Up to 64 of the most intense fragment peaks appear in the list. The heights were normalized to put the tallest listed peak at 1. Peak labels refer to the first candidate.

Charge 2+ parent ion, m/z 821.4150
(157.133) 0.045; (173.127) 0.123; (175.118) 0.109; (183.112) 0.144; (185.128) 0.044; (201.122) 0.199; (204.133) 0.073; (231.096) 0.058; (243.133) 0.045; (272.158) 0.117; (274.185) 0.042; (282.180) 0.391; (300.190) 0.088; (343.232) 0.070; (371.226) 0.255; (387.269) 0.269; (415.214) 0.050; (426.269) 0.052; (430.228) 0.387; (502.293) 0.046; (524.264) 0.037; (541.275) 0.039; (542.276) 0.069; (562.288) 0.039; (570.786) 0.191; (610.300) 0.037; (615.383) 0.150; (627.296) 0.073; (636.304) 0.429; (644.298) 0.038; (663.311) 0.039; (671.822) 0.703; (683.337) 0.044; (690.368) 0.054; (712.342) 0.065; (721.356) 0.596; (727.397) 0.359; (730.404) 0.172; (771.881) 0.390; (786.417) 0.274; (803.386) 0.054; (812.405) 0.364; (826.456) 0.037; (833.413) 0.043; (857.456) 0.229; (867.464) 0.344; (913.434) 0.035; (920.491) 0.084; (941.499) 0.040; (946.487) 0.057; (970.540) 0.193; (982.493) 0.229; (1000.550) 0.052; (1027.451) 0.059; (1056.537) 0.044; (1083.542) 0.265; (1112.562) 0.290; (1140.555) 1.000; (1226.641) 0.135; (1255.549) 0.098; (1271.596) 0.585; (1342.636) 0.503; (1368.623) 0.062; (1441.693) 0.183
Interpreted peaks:
  175.118 y1 +R
  274.185 y2 +V
  387.269 y3 +L
  502.293 y4 +D
  615.383 y5 +L
  730.404 y6 +D
  867.464 y7 +H
  982.493 y8 +D
  1083.542 y9 +T
  542.276 y9^2
  570.786 y10^2 +G
  1271.596 y11 +M
  636.304 y11^2
  1342.636 y12 +A
  671.822 y12^2
  1441.693 y13 +V
  721.356 y13^2
  771.881 y14^2 +T
  201.122 b2 +VT
  300.190 b3 +V
  371.226 b4 +A
  1027.451 b10
  1140.555 b11 +L
  1255.549 b12 +D
  1368.623 b13 +L
  627.296 y11-18^2
  663.311 y12-17^2
  712.342 y13-18^2
  183.112 b2-18
  282.180 b3-18
  541.275 b6-18
  173.127 a2
  343.232 a4
  812.405 precursor-18^2
  272.158 TVA internal
Assignment: VTVAMGTDHDLDLVR
Est. probability: 99%
Alternative assignments: none in contention
Mods: none
Elemental formula: C69H116N20O24S
Theoretical neutral mass: 1640.8192 Da
Mass error: -2.3 ppm
Explained intensity: 74%
Cleavages seen: 14 of 14
Precursor neutral mass: 1640.815 Da

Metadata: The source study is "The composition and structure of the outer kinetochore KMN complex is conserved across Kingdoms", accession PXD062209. The sample was obtained from Arabidopsis thaliana. The digest was prepared with trypsin. Measured on Q Exactive.